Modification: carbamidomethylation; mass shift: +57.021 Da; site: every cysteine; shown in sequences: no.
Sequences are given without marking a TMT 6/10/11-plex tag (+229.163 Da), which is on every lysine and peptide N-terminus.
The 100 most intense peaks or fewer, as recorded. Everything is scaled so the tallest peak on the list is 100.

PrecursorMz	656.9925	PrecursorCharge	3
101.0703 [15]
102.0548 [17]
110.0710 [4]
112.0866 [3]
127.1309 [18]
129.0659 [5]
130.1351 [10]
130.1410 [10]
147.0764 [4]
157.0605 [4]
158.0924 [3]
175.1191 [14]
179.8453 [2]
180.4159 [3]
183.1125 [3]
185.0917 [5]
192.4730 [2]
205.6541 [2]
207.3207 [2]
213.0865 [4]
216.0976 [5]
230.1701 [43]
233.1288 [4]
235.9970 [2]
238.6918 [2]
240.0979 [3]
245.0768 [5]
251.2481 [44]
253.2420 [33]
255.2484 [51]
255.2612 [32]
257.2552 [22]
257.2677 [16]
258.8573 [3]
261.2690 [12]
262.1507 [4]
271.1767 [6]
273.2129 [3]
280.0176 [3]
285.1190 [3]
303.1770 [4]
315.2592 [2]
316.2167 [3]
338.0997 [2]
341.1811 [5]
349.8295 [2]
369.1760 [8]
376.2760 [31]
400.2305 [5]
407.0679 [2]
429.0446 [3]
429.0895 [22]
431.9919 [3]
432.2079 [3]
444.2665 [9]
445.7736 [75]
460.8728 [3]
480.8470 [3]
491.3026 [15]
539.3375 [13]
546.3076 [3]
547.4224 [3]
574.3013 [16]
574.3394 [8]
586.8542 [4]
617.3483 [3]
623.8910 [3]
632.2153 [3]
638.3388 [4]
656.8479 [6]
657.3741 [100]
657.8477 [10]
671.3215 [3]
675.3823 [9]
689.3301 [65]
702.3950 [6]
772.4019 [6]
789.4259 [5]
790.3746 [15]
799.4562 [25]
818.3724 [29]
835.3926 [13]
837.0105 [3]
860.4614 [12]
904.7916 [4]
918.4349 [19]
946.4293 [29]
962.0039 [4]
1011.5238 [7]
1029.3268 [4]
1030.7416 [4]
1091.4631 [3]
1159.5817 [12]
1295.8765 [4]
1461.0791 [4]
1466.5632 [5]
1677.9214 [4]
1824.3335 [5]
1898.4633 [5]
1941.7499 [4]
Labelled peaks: y1 +K at 376.2760, y2 +D at 491.3026, y3 +M(+15.99) at 638.3388, b4 at 574.3013, b5 +D at 689.3301, b6 +E at 818.3724, b7 +Q at 946.4293, y3-CH4SO at 574.3394, y4-CH4SO at 675.3823, y5-CH4SO at 789.4259, y6-CH4SO at 860.4614, b5-H2O at 671.3215, a2 at 316.2167, a4 at 546.3076, a6 at 790.3746, a7 at 918.4349, imm Q at 101.0703, imm E at 102.0548, intact tag at 230.1701, tag reporter at 127.1309, tag reporter at 130.1351, tag reporter at 130.1410
Candidate sequences:
1) GGTEDEQVANTM(+15.99)DK, 0.99
Mods: oxidation on M12; Molecular formula: C74[13C]8H135N19[15N]2O32S; Precursor error: +2.3 ppm; Cleavages seen: 7 of 13; Source protein: Transaldolase (A0A3Q2DC91)

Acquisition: The biological source of the sample is Cyprinodon variegatus. The study asks how the synthetic estrogen ethinyl estradiol changes the liver proteome of adult male sheepshead minnow. Fish were exposed to 100 ng/L ethinyl estradiol or a DMSO solvent control for 7 days. Five pools per treatment, each of three fish, were labelled in one TMT10-plex set and split into 8 fractions. Sample details: run type: fraction series; material: liver; sex: male; TMT mix: 5 ethinyl estradiol 100 ng/L pools and 5 solvent control (DMSO) pools; time: 7 days exposure. Cleaved with trypsin. MS used: LTQ Orbitrap Elite.